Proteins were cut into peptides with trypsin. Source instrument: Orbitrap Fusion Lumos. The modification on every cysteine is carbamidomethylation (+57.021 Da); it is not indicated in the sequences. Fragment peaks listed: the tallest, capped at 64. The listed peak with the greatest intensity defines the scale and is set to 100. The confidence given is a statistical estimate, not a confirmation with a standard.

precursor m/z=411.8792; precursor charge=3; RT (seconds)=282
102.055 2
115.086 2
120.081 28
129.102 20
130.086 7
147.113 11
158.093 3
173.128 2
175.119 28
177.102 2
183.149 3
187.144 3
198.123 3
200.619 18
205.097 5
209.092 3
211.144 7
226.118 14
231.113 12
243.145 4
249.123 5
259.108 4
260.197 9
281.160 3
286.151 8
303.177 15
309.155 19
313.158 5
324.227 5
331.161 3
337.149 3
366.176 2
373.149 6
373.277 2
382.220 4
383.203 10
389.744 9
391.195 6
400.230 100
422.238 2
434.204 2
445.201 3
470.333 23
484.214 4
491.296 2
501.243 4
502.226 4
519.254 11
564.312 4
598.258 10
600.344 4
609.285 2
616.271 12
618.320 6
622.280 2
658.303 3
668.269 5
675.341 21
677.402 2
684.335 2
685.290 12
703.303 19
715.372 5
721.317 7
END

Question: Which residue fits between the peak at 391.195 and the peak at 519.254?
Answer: Delta = 128.059; match: glutamine (Q) (residue mass 128.059).

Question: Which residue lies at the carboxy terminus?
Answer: R (arginine).

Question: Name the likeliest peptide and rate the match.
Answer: LYNQPVDTAGR 0.99

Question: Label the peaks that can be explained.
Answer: 158.093 = y1-NH3+; 175.119 = y1+; 286.151 = y3-NH3+; 303.177 = y3+; 391.195 = b3+; 501.243 = b4-H2O+; 502.226 = b4-NH3+; 519.254 = b4+; 618.320 = y6+; 715.372 = b6+

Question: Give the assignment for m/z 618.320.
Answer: The peak at m/z 618.320 is the ion y6+, which here means the last 6 residues (VDTAGR), charge 1+.